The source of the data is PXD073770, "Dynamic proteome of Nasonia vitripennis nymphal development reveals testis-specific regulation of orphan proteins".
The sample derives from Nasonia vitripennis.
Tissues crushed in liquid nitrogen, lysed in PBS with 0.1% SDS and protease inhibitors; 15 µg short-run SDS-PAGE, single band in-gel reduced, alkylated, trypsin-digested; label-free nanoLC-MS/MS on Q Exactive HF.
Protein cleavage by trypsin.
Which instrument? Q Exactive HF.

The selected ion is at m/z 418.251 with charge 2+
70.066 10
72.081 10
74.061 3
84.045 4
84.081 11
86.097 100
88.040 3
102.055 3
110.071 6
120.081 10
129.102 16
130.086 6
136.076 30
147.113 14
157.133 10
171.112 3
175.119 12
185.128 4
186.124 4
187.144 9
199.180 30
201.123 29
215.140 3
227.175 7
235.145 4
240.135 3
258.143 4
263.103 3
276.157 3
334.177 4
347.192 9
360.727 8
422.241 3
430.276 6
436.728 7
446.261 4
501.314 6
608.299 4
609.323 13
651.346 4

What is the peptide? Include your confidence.
- LLYVAEK	secure, 99%

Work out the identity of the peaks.
| m/z | ion |
|---|---|
| 72.08 | imm. V |
| 84.05 | imm. E-H2O |
| 84.08 | imm. K-NH3 |
| 86.10 | imm. L/I |
| 102.06 | imm. E |
| 129.10 | y1-H2O |
| 130.09 | y1-NH3 |
| 136.08 | imm. Y |
| 147.11 | y1 |
| 171.11 | VA internal |
| 199.18 | a2 |
| 227.18 | b2 |
| 258.14 | y2-H2O |
| 276.16 | y2 |
| 334.18 | YVA internal |
| 347.19 | y3 |
| 446.26 | y4 |
| 609.32 | y5 |

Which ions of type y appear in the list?
y1, y2, y3, y4 and y5.

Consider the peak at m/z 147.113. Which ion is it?
You are looking at y1 at m/z 147.113, which corresponds to the last residue (K), charge 1+.